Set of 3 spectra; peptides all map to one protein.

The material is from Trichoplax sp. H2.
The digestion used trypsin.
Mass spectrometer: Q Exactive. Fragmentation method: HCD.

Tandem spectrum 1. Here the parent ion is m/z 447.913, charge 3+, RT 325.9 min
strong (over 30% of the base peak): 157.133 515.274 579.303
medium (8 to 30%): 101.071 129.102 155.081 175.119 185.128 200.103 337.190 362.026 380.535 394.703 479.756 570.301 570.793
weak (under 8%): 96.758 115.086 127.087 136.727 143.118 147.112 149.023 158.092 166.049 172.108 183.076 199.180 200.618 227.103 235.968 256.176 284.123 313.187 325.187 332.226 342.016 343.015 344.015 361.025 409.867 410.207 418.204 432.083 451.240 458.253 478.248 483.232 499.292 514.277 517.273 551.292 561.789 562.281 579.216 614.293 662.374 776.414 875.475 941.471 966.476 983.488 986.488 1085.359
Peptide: AIQAGLDRVNER
Est. probability: 0.99
Fragment ions: 175.119 is y1 | 418.204 is y3 | 517.273 is y4 | 337.190 is y5++ | 394.703 is y6++ | 451.240 is y7++ | 479.756 is y8++ | 515.274 is y9++ | 579.303 is y10++ | 185.128 is b2 | 313.187 is b3 | 158.092 is y1-NH3 | 941.471 is y8-NH3 | 570.301 is y10-H2O++ | 570.793 is y10-NH3++ | 157.133 is a2 | 172.108 is QA-CO internal | 200.103 is QA internal | 256.176 is RV internal | 101.071 is imm. Q

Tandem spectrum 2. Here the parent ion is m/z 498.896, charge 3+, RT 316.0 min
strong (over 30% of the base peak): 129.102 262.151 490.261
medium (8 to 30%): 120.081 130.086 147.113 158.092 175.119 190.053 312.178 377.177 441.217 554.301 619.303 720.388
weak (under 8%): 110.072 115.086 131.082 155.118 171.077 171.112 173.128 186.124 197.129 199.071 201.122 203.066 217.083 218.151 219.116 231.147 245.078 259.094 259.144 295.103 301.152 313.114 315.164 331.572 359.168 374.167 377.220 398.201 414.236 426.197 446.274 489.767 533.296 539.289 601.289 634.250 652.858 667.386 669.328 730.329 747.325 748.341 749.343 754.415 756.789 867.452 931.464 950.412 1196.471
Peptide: LGKDMSDEELDSR
Est. probability: 0.99
Fragment ions: 175.119 is y1 | 262.151 is y2 | 377.177 is y3 | 490.261 is y4 | 619.303 is y5 | 748.341 is y6 | 950.412 is y8 | 1196.471 is y10 | 171.112 is b2 | 414.236 is b4 | 374.167 is b7++ | 158.092 is y1-NH3 | 359.168 is y3-H2O | 601.289 is y5-H2O | 301.152 is y5-H2O++ | 730.329 is y6-H2O | 186.124 is GK internal | 203.066 is SD internal | 217.083 is DE-CO internal | 245.078 is DE internal | 259.094 is EE internal

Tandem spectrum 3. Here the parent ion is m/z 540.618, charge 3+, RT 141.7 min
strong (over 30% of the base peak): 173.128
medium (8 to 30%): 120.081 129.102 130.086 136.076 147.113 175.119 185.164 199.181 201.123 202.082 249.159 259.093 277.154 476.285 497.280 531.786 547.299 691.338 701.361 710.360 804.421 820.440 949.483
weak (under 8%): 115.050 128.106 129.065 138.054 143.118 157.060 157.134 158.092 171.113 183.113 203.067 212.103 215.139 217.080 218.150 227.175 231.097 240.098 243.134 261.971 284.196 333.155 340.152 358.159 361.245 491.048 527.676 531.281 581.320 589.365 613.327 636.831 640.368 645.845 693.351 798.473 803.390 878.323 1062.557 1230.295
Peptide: TVEEVIEDKTDTIK
Est. probability: 0.99
Fragment ions: 147.113 is y1 | 361.245 is y3 | 820.440 is y7 | 949.483 is y8 | 1062.557 is y9 | 531.786 is y9++ | 581.320 is y10++ | 645.845 is y11++ | 710.360 is y12++ | 201.123 is b2 | 129.102 is y1-H2O | 130.086 is y1-NH3 | 636.831 is y11-H2O++ | 701.361 is y12-H2O++ | 183.113 is b2-H2O | 173.128 is a2 | 340.152 is VEE-H2O internal | 358.159 is VEE internal

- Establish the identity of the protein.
  long-chain-fatty-acid--CoA ligase (TRIADDRAFT_49993, B3RRR3, Trichoplax adhaerens).

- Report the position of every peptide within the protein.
  LGKDMSDEELDSR (127-139), TVEEVIEDKTDTIK (517-530), AIQAGLDRVNER (532-543).

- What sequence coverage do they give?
  Out of 594 residues, 39; that is 7%.